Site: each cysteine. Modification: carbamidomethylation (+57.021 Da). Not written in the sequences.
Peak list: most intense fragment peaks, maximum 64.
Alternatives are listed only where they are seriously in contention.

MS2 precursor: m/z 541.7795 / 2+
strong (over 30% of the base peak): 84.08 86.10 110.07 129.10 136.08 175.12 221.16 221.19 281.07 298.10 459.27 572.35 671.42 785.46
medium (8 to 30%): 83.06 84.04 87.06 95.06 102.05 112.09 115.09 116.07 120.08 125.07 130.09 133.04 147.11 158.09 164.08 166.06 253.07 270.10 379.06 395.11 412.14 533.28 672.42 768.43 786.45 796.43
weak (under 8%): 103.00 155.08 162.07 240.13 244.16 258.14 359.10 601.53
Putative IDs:
1. CHNVIGNIR | 99%
Formula: C44H75N17O13S
Monoisotopic mass: 1081.5451 Da
Mass error: -0.6 ppm
Share of listed intensity explained: 50%
Protein: High molecular weight rhoptry protein 2 (RhopH2, C0H571)
Measured neutral mass: 1081.544 Da
Order not fixed by the main ion series: C1-H2, G6-I8
Matched peaks:
ion	m/z
y1	175.12
y4	459.27
y5	572.35
y6	671.42
y7	785.46
b2	298.10
b3	412.14
y1-17	158.09
y7-17	768.43
b3-17	395.11
a1	133.04
a2	270.10
L/I immonium	86.10
N immonium	87.06
H immonium	110.07
R-17 immonium	112.09

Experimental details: The sample comes from Plasmodium falciparum 3D7. The protease used was trypsin. Recorded with HCD fragmentation (instrument: Q Exactive HF).